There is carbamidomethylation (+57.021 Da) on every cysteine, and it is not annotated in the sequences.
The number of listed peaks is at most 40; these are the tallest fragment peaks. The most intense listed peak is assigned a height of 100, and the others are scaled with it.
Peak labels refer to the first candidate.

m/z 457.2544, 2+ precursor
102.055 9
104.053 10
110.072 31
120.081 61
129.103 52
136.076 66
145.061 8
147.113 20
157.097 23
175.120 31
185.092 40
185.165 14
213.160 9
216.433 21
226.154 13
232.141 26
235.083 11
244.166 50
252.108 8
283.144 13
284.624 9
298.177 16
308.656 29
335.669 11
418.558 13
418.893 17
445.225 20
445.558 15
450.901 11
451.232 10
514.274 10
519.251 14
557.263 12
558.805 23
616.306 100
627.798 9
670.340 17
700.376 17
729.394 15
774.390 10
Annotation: y1-H2O = 129.103 | y2 = 244.166 | y1 = 147.113 | b6 = 670.340 | y2-H2O = 226.154 | b5 = 557.263 | b6^2 = 335.669 | imm E = 102.055
Peptide call: [+42.0106]-ADKEALPK, strong
Molecular formula: C40H68N10O14
Monoisotopic mass: 912.4916 Da
Intensity explained: 21%
Bond coverage: 3 of 7
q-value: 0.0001
Source protein: Protein HTATIP2 (Htatip2, Q9Z2G9)
Protein positions: 2-9
Neutral mass: 912.494 Da
Order not fixed by the main ion series: A1-A5

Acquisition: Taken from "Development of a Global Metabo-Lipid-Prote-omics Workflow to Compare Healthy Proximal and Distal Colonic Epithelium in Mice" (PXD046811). Source species: Mus musculus. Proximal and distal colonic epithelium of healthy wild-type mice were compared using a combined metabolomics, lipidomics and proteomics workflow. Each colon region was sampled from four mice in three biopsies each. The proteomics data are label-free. Experimental condition: genotype: wild type; health: healthy. For digestion, trypsin was used. MS2 spectra: HCD, acquired on Q Exactive HF-X.